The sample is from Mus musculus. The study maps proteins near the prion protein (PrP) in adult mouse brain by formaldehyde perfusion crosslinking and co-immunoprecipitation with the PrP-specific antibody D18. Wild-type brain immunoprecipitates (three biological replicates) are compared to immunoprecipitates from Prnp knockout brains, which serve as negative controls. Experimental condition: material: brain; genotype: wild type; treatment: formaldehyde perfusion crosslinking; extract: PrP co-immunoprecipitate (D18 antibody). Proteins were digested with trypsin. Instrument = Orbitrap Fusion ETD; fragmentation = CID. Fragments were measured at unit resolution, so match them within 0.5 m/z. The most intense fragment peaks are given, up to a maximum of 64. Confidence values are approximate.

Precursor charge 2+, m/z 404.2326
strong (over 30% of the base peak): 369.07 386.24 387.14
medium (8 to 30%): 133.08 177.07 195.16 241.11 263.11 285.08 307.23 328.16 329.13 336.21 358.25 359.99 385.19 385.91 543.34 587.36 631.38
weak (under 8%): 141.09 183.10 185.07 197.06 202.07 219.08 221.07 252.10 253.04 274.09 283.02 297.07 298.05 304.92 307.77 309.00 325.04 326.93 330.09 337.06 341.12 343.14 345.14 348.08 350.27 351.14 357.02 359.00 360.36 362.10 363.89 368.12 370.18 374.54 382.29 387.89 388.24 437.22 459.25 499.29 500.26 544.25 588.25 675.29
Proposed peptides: {"RQPPGPR": "likely"}
Peak identities: y3 = 329.13; b2 = 285.08; b3 = 382.29